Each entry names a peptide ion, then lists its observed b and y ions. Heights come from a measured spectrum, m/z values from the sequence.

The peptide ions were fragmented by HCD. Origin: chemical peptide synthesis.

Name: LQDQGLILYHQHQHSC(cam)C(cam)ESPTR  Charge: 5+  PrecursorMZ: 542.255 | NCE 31
175.119 (24) y1
187.113 (13) y3++
230.629 (5) y4++
242.150 (30) b2
276.167 (10) y2
357.177 (5) b3
373.219 (100) y3
460.251 (47) y4
555.232 (26) y13+++
567.227 (6) y9++
589.294 (9) y5
609.586 (35) y14+++
631.256 (4) y10++
647.281 (43) y15+++
655.341 (22) b6
655.349 (22) b11++
684.976 (48) y16+++
699.786 (11) y11++
749.325 (6) y6
763.815 (7) y12++
768.425 (7) b7
832.344 (16) y13++
909.355 (7) y7
913.876 (17) y14++
996.387 (12) y8
1133.446 (7) y9

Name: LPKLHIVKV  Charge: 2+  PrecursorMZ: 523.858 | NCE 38
118.086 (54) y1
211.144 (28) b2
246.181 (100) y2
339.239 (26) b3
418.789 (17) y7++
467.316 (40) y8++
589.382 (86) b5
595.393 (23) y5
702.466 (31) b6
708.477 (22) y6
801.535 (18) b7
836.572 (18) y7
933.624 (30) y8

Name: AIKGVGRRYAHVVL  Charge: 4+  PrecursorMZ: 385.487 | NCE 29
132.102 (19) y1
185.128 (4) b2
231.170 (4) y2
358.217 (1) b10+++
403.904 (47) b11+++
419.772 (1) b8++
429.253 (1) y7++
436.926 (7) b12+++
452.274 (1) y12+++
469.949 (1) b13+++
501.304 (1) b9++
536.822 (3) b10++
585.349 (1) y10++
605.352 (100) b11++
613.859 (1) y11++
654.886 (11) b12++
677.907 (1) y12++
1072.637 (1) b10

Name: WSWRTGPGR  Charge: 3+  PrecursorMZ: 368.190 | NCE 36
165.100 (14) y3++
175.119 (61) y1
193.611 (2) y4++
232.140 (19) y2
274.119 (17) b2
322.185 (26) y6++
329.193 (43) y3
386.215 (78) y4
415.225 (21) y7++
458.741 (79) y8++
487.262 (100) y5

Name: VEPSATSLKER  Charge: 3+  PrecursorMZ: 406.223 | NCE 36
175.119 (39) y1
216.632 (2) y3++
229.118 (27) b2
273.174 (2) y4++
304.162 (17) y2
316.690 (11) y5++
367.214 (19) y6++
402.732 (9) y7++
432.257 (36) y3
446.248 (19) y8++
494.775 (6) y9++
545.341 (26) y4
632.373 (57) y5
733.420 (62) y6
804.457 (51) y7
891.489 (100) y8

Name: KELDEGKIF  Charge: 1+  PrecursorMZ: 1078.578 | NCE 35
258.145 (13) b2
279.170 (4) y2
371.229 (27) b3
407.265 (5) y3
464.287 (6) y4
486.256 (40) b4
593.329 (10) y5
615.298 (32) b5
672.320 (23) b6
708.356 (5) y6
800.415 (100) b7
821.440 (7) y7
913.499 (50) b8
950.483 (3) y8

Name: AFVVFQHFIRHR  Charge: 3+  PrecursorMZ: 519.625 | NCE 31
175.119 (15) y1
219.113 (45) b2
312.178 (3) y2
318.181 (12) b3
364.719 (1) y5++
417.250 (1) b4
433.249 (6) y6++
468.279 (1) y3
497.278 (10) y7++
564.318 (1) b5
570.812 (57) y8++
581.363 (1) y4
620.346 (92) y9++
669.881 (100) y10++
692.377 (1) b6
728.431 (1) y5
743.415 (7) y11++
829.436 (1) b7
865.490 (1) y6

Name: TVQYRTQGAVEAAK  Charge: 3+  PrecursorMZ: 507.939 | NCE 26
147.113 (2) y1
201.123 (20) b2
218.150 (1) y2
259.153 (1) y5++
289.187 (1) y3
294.671 (1) y6++
323.182 (1) y7++
324.677 (1) b5++
329.182 (2) b3
375.201 (1) b6++
387.211 (1) y8++
418.230 (1) y4
437.735 (1) y9++
439.230 (1) b7++
467.741 (1) b8++
492.245 (1) b4
503.259 (1) b9++
515.786 (3) y10++
517.298 (1) y5
597.317 (21) y11++
617.315 (1) b11++
645.357 (2) y7
648.346 (1) b5
652.833 (10) b12++
661.347 (100) y12++
710.881 (3) y13++
749.394 (1) b6
773.415 (1) y8
874.463 (1) y9
877.453 (1) b7

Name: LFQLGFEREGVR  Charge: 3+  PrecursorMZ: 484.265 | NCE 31
175.119 (6) y1
261.160 (7) b2
274.187 (1) y2
308.680 (3) y5++
331.209 (4) y3
373.201 (2) y6++
389.218 (4) b3
446.735 (2) y7++
460.251 (1) y4
475.246 (31) y8++
531.788 (42) y9++
595.817 (100) y10++
616.353 (1) y5
669.352 (52) y11++
949.485 (1) y8
1062.569 (1) y9

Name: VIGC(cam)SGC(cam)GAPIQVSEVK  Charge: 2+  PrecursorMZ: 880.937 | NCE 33
147.113 (8) y1
213.160 (23) b2
246.181 (14) y2
270.181 (10) b3
375.224 (3) y3
430.212 (4) b4
450.263 (1) y8++
462.256 (38) y4
517.244 (4) b5
561.324 (19) y5
574.265 (2) b6
594.308 (1) y11++
666.335 (1) y13++
689.383 (17) y6
734.296 (1) b7
746.350 (2) y14++
774.861 (3) y15++
802.467 (3) y7
831.403 (2) y16++
862.355 (9) b9
899.520 (100) y8
959.407 (2) b10
970.557 (13) y9
1027.578 (41) y10
1072.491 (3) b11
1187.609 (13) y11
1200.550 (3) b12
1244.630 (28) y12
1299.618 (1) b13
1331.662 (30) y13
1491.693 (2) y14
1548.714 (20) y15

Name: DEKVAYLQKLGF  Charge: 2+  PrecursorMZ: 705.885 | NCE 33
166.086 (25) y1
223.108 (28) y2
245.077 (23) b2
336.192 (13) y3
353.218 (14) y6++
373.172 (42) b3
464.287 (81) y4
472.240 (100) b4
474.245 (1) b8++
538.293 (2) b9++
543.277 (36) b5
583.850 (22) y10++
592.345 (21) y5
594.835 (11) b10++
623.346 (5) b11++
648.372 (8) y11++
705.429 (23) y6
706.341 (23) b6
819.425 (13) b7
868.493 (17) y7
939.530 (31) y8
947.483 (11) b8
1038.598 (12) y9
1075.578 (6) b9
1166.693 (2) y10
1188.662 (1) b10
1245.684 (1) b11

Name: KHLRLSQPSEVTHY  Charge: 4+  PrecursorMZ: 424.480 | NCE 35
127.087 (1) b3+++
182.081 (17) y1
245.826 (1) b6+++
260.132 (3) y4++
266.161 (5) b2
288.512 (1) b7+++
319.140 (73) y2
324.719 (2) b5++
349.873 (1) b9+++
379.245 (1) b3
416.695 (7) y7++
420.188 (46) y3
432.264 (100) b7++
480.791 (7) b8++
519.256 (24) y4
524.307 (5) b9++
535.346 (2) b4
588.828 (2) b10++
648.299 (19) y5
648.430 (1) b5
735.331 (3) y6
735.462 (10) b6
863.521 (5) b7

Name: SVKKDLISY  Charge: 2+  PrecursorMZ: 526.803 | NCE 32
182.081 (59) y1
187.108 (17) b2
269.113 (100) y2
315.203 (2) b3
336.208 (3) b6++
382.197 (2) y3
392.750 (5) b7++
433.753 (10) y7++
436.266 (9) b8++
443.298 (4) b4
483.287 (3) y8++
495.281 (1) y4
558.325 (10) b5
671.409 (29) b6
738.403 (9) y6
784.493 (44) b7
866.498 (31) y7
871.525 (10) b8

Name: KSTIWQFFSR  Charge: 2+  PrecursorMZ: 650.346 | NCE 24
175.119 (8) y1
216.134 (15) b2
409.219 (6) y3
430.266 (26) b4
556.288 (25) y4
616.345 (14) b5
684.346 (32) y5
744.404 (15) b6
870.426 (100) y6
983.510 (23) y7
1084.557 (50) y8
1125.573 (6) b9
1171.589 (98) y9